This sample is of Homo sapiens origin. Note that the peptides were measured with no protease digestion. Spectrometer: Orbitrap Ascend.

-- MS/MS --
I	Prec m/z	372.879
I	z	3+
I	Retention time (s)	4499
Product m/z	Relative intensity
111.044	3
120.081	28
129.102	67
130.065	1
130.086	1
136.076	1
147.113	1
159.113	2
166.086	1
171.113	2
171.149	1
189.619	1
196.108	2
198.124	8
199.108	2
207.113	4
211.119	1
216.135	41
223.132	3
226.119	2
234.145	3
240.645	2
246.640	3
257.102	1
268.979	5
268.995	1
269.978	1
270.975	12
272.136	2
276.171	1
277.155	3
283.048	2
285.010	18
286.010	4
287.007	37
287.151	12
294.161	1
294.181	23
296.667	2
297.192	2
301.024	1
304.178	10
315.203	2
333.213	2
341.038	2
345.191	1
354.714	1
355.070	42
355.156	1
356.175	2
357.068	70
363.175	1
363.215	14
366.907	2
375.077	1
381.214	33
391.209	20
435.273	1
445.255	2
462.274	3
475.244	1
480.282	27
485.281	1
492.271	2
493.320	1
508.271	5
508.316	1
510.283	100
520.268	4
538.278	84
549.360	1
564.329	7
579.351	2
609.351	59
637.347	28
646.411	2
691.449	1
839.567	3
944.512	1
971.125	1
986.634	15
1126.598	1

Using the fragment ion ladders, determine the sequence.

The precursor m/z of 372.879 at charge 3+ translates to a neutral mass of 1115.615 Da.

y ions in order from the C-terminus, measured from water plus a proton (19.018):
y1 166.086: +147.068 = F
y2 294.181: +128.095 = K
y3 381.214: +87.033 = S
y4 480.282: +99.068 = V
y5 579.351: +99.069 = V
Difference between MH+ and the last y ion: 537.27 = a gap of unknown composition

Reading the b ions from the N-terminus, with a proton (1.007) as the start:
b2 304.178: +303.171 = a gap that fits F + R (order open)
b3 391.209: +87.031 = S
b4 538.278: +147.069 = F
b5 637.347: +99.069 = V

So far the sequence reads <303.171>SFVVSKF, with masses in place of the unread parts.

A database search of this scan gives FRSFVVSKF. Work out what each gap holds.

303.171 Da is FR, whose residues add up to 303.170.
Calculated mass 1115.613 Da; observed 1115.615 Da.

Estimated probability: 0.99
Matched peaks:
* 510.283 = a4
* 538.278 = b4
* 609.351 = a5
* 381.214 = y3
* 637.347 = b5
* 120.081 = imm F
* 480.282 = y4
* 294.181 = y2
* 391.209 = b3
* 363.215 = a3
* 287.151 = b2-NH3
* 304.178 = b2
* 520.268 = b4-H2O
* 462.274 = y4-H2O
* 277.155 = y2-NH3
* 315.203 = internal VSK
* 297.192 = internal VSK-H2O
* 240.645 = y4²⁺
* 579.351 = y5
* 196.108 = b3²⁺
* 166.086 = y1
* 485.281 = y8²⁺
* 276.171 = y2-H2O